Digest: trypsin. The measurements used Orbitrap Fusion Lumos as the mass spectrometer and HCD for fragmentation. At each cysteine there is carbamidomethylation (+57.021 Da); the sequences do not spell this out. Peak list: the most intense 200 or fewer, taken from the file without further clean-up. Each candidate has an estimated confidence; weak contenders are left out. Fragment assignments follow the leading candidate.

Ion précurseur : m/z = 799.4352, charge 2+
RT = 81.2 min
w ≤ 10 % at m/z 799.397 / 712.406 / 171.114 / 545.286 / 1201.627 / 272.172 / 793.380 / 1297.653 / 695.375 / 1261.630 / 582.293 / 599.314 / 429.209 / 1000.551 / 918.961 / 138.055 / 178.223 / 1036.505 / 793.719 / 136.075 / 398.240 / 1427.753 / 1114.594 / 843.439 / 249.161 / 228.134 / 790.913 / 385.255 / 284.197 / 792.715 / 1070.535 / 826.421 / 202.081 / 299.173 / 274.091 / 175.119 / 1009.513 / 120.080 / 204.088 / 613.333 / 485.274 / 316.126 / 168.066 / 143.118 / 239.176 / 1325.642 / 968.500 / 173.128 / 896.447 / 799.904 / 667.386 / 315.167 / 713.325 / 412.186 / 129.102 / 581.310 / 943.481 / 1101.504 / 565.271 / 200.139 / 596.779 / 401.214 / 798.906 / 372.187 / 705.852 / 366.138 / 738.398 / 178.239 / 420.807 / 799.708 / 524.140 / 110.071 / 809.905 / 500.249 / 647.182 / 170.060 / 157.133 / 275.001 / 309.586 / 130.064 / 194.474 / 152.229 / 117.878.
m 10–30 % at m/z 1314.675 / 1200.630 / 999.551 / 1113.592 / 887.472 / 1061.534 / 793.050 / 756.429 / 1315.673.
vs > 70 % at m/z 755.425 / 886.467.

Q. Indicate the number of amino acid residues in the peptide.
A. Residue count: 14.

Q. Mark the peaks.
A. 175.12 is y1+ +R | 272.17 is y2+ +P | 385.26 is y3+ +L | 545.29 is y4+ +C | 755.43 is y6+ +PI | 886.47 is y7+ +M | 999.55 is y8+ +I | 1113.59 is y9+ +N | 1200.63 is y10+ +S | 1314.68 is y11+ +N | 1427.75 is y12+ +I | 171.11 is b2+ +VA | 284.20 is b3+ +I | 398.24 is b4+ +N | 485.27 is b5+ +S | 599.31 is b6+ +N | 712.41 is b7+ +I | 843.44 is b8+ +M | 738.40 is y6-NH3+ | 1297.65 is y11-NH3+ | 581.31 is b6-H2O+ | 582.29 is b6-NH3+ | 695.38 is b7-NH3+ | 826.42 is b8-NH3+ | 143.12 is a2+ | 790.91 is precursor-NH3++ | 200.14 is int(IN-CO) | 202.08 is int(NS) | 228.13 is int(IN) | 299.17 is int(AIN) | 315.17 is int(INS) | 316.13 is int(NSN) | 429.21 is int(INSN) | 756.43 is y6+ 13C | 887.47 is y7+ 13C | 1000.55 is y8+ 13C | 1114.59 is y9+ 13C | 1201.63 is y10+ 13C | 1315.67 is y11+ 13C

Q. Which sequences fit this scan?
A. VAINSNIMPICLPR [99%]